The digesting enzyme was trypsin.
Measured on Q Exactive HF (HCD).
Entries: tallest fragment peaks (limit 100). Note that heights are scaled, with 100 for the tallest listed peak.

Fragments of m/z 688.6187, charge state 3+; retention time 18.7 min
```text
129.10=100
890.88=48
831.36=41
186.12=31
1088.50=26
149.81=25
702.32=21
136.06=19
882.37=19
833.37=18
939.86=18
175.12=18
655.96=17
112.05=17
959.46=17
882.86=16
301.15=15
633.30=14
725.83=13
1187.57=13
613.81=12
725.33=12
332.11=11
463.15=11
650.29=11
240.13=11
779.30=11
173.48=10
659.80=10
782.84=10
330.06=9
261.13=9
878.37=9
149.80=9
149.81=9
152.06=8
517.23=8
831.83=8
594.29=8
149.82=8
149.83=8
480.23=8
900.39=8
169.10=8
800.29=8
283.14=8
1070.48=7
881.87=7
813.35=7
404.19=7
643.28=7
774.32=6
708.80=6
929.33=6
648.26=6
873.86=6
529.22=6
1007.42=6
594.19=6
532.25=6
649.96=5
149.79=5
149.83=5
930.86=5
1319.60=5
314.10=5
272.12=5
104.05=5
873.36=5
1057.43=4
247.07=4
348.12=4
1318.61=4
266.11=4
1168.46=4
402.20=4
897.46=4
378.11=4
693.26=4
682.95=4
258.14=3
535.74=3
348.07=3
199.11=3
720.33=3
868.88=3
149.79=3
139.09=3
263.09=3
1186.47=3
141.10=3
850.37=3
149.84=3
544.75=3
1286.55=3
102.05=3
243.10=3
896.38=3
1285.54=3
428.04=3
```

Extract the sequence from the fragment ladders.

The precursor m/z of 688.6187 at charge 3+ translates to a neutral mass of 2062.834 Da.

y ladder (C-terminus first), start = water + proton (19.018):
y1 175.12: +156.10 = R
y3 404.19: +229.07 = tentatively D + N, order unknown
y4 532.25: +128.06 = Q
y5 633.30: +101.05 = T
y6 800.29: +166.99 = S(+79.97)
y7 929.33: +129.04 = E
y8 1057.43: +128.10 = K
y9 1186.47: +129.04 = E
y10 1285.54: +99.07 = V
The gap from the last y ion to the whole peptide (MH+) is 778.30, which corresponds to residues left unassigned

b ions: N-terminus first, starting mass one proton (1.007):
b2 186.12: +185.11 = tentatively G + K, order unknown
b3 301.15: +115.03 = D
b4 402.20: +101.05 = T
b5 517.23: +115.03 = D
b6 648.26: +131.03 = M
b7 779.30: +131.04 = M
b8 878.37: +99.07 = V
b9 1007.42: +129.05 = E

So far the sequence reads {185.11}DTDMMVEKES(ph)TQ{229.07}R, with masses in place of the unread parts.

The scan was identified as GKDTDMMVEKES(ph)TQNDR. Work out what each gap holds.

Gap 185.11 -> GK (185.116)
Gap 229.07 -> ND (229.070)
Total: 2062.834 Da calculated, 2062.834 Da from the precursor.

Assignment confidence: 0.95
Labelled peaks: y15-H3PO4++ 890.88, y7-H3PO4 831.36, b2 186.12, y9-H3PO4 1088.50, y6-H3PO4 702.32, y14-H3PO4++ 833.37, y15++ 939.86, y1 175.12, precursor-H3PO4+++ 655.96, y8-H3PO4 959.46, b3 301.15, y5 633.30, y12-H3PO4++ iso1 725.83, y10-H3PO4 1187.57, y12-H3PO4++ 725.33, int(DTD) 332.11, int(DTDM) 463.15, int(EK-H2O) 240.13, b7 779.30, y11-H3PO4++ 659.80, y13-H3PO4++ 782.84, b8 878.37, b5 517.23, y13++ 831.83, y10-H3PO4++ 594.29, y8-H3PO4++ 480.23, b2-NH3 169.10, y6 800.29, b3-H2O 283.14, y3 404.19, y10++ 643.28, y12++ 774.32, y11++ 708.80, y7 929.33, b6 648.26, y8++ 529.22, b9 1007.42, y4 532.25, y15-H2O++ 930.86, int(DTD-H2O) 314.10, M immonium 104.05, y8 1057.43, int(DM) 247.07, int(TDM) 348.12, y11-H3PO4 1318.61, y9-H2O 1168.46, b4 402.20, int(DMM) 378.11, precursor-NH3+++ 682.95, int(EK) 258.14, int(MM) 263.09, y9 1186.47, y9-H3PO4++ 544.75, y10 iso1 1286.55, E immonium 102.05, b16-H3PO4++ 896.38, y10 1285.54